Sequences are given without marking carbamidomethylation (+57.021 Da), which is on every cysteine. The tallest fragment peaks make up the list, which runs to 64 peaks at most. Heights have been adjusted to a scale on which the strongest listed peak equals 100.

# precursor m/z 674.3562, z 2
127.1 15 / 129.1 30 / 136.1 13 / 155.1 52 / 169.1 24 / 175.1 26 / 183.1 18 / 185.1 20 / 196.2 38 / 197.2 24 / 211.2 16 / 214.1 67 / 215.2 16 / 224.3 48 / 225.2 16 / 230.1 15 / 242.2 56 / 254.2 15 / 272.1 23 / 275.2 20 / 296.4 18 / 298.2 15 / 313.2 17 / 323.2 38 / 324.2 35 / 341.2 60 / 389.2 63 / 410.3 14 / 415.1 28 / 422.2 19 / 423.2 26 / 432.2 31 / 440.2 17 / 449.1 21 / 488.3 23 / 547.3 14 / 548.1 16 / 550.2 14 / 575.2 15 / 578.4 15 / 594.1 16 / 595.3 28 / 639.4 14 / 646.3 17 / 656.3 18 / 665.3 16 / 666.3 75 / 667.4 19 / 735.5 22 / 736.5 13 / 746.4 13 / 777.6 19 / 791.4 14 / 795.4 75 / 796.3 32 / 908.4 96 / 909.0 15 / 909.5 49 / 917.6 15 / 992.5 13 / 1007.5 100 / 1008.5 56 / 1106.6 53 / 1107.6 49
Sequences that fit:
- QLVVIEAYPCR, 99%
Elemental formula: C60H98N16O17S | Calculated mass: 1346.7017 Da | Mass error: -2.8 ppm | Matched intensity: 47% | Backbone bonds with an ion: 8 of 10 | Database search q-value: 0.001 | Protein match: MPN domain-containing protein (CHLRE_03g176651v5, A0A2K3DXF9) | Position in protein: 593-603 | Taxon: Chlamydomonas reinhardtii | Precursor neutral mass: 1346.698 Da | Residues the ladder does not order: Q1-L2, P9-C10
Matched peaks:
ion	m/z
immonium Y	136.1
y(1)	175.1
a(2)	214.1
b(2)	242.2
a(3)	313.2
b(3)-H2O	323.2
b(3)	341.2
y(3)	432.2
b(4)	440.2
y(4)	595.3
y(5)	666.3
y(5) iso1	667.4
b(7)-H2O	735.5
b(7)-H2O iso1	736.5
y(6)	795.4
y(6) iso1	796.3
y(7)	908.4
y(8)	1007.5
y(8) iso1	1008.5
y(9)	1106.6

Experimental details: Sample organism: Chlamydomonas reinhardtii. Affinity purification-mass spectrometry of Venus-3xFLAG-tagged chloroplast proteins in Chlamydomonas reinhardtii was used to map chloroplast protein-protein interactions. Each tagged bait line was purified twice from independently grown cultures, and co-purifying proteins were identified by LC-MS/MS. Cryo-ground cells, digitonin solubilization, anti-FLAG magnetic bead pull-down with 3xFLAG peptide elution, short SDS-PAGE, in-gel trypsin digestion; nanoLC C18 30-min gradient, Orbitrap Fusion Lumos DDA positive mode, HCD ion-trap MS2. Recorded for this sample: material: cells; genotype: expressing Venus-3xFLAG-tagged chloroplast protein; treatment: anti-FLAG affinity purification; medium: TP medium, air bubbling, 150 umol photons m-2 s-1 light; extract: FLAG pull-down eluate, in-gel tryptic digest. Enzyme used for proteolysis: trypsin. The data come from Orbitrap Fusion Lumos. Fragment m/z values are accurate only to about 0.5.